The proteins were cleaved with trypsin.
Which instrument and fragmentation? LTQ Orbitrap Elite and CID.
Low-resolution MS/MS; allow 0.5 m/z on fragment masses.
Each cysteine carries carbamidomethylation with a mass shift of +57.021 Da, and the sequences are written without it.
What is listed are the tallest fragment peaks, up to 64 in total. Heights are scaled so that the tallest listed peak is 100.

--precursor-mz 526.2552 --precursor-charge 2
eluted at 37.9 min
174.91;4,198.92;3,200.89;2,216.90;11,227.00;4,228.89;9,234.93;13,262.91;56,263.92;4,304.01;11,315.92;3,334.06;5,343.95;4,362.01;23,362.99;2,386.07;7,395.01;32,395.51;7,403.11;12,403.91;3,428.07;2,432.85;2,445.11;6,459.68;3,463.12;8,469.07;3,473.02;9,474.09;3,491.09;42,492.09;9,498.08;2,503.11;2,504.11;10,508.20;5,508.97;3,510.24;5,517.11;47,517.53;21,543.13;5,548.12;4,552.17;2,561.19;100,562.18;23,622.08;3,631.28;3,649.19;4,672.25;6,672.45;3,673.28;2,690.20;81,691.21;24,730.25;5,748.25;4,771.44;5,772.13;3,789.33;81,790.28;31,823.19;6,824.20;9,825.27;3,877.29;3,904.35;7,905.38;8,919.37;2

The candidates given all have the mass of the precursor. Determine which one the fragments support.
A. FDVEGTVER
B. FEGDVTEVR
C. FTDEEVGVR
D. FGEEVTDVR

Chosen: A (FDVEGTVER).

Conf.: 99%
Fragment ions: 174.91 = y1 | 304.01 = y2 | 403.11 = y3 | 504.11 = y4 | 561.19 = y5 | 690.20 = y6 | 789.33 = y7 | 395.01 = y7^2 | 904.35 = y8 | 262.91 = b2 | 362.01 = b3 | 491.09 = b4 | 548.12 = b5 | 649.19 = b6 | 748.25 = b7 | 877.29 = b8 | 543.13 = y5-18 | 672.25 = y6-18 | 343.95 = b3-18 | 473.02 = b4-18 | 730.25 = b7-18 | 234.93 = a2 | 334.06 = a3 | 463.12 = a4 | 517.11 = precursor-18^2 | 362.99 = b3+i | 474.09 = b4-18+i | 492.09 = b4+i | 562.18 = y5+i | 691.21 = y6+i | 790.28 = y7+i